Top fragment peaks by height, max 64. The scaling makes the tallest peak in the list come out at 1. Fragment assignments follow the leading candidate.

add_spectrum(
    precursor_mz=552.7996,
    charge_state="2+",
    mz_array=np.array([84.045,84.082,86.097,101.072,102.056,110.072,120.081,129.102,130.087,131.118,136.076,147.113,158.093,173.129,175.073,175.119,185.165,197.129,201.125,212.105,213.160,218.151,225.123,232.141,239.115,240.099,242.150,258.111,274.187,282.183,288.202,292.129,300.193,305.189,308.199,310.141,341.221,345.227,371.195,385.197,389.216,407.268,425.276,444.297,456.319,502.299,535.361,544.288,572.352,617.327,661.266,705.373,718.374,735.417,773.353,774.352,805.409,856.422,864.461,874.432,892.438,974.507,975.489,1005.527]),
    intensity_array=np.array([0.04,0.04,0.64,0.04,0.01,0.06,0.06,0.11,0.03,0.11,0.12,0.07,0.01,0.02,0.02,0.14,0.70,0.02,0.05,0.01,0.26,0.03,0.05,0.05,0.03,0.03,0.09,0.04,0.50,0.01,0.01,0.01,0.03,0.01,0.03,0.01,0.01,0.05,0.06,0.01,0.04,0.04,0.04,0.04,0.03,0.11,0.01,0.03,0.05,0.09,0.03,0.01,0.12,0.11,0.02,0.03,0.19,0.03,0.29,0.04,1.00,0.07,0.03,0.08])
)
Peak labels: 175.119 [y1], 274.187 [y2], 389.216 [y3], 502.299 [y4], 617.327 [y5], 718.374 [y6], 805.409 [y7], 892.438 [y8], 1005.527 [y9], 213.160 [b2], 300.193 [b3], 158.093 [y1-NH3], 874.432 [y8-H2O], 282.183 [b3-H2O], 185.165 [a2], 544.288 [precursor-NH3++], 173.129 [int(LS-CO)], 175.073 [int(SS)], 201.125 [int(LS)], 86.097 [Imm-L/I]
Peptide call: VLSSTDIDVR, probability 99%
Modifications: none; Precursor mass error: +2.2 ppm; Intensity explained: 66%; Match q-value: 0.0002; Protein: Coatomer subunit beta (SMACR_07343, A0A8S8ZH61); Species: Sordaria macrospora

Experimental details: The sample derives from Sordaria macrospora. The study asks which proteins interact with the putative nucleoporin POM33 in Sordaria macrospora, and whether it anchors the STRIPAK complex. TagRFP-T pulldowns from a POM33-TagRFP-T complemented deletion strain were compared with a free TagRFP-T control strain, with three biological replicates in two independent experiments, followed by label-free quantification. Experimental condition: material: mycelium; medium: biomalt maize medium (BMM), liquid; time: 3 days growth; extract: anti-TagRFP-T pulldown, in-gel tryptic digest. The proteins underwent trypsin digestion. Acquisition instrument: Q Exactive HF. Where isotope peaks gave a fragment's charge, it was converted to its singly charged m/z.